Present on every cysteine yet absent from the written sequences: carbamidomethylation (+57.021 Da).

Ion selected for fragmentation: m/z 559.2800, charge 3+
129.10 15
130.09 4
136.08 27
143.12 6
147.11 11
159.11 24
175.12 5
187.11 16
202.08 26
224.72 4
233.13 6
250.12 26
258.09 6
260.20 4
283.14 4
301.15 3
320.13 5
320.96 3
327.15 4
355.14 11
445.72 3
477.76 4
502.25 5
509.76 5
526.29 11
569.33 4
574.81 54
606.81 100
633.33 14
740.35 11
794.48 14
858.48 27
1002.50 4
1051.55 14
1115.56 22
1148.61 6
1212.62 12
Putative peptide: VSNYPPCPKPEM[Oxidation]IK 99%
Mods: oxidation on M12; Backbone bonds with an ion: 9 of 13; Order not fixed by the main ion series: V1-S2, P8-K9, P10-M12
Fragment annotation:
y1: 147.11
y2: 260.20
y5: 633.33
y7: 858.48
y8++: 509.76
y9: 1115.56
y10: 1212.62
y10++: 606.81
b2: 187.11
b3: 301.15
y1-H2O: 129.10
y1-NH3: 130.09
y5-CH4SO: 569.33
y7-CH4SO: 794.48
y8-CH4SO++: 477.76
y10-CH4SO: 1148.61
y10-CH4SO++: 574.81
b3-H2O: 283.14
a2: 159.11
internal SN: 202.08
internal PC: 258.09
internal PPC: 355.14
imm(Y): 136.08

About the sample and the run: The sample was obtained from Arabidopsis thaliana. The sample: strain: Col-0; genotype: wild type; material: seedlings (cotyledons); treatment: none (no lincomycin); time: 6 days after sowing; extract: soluble protein fraction. Protease for the digest: trypsin. Run on Q Exactive.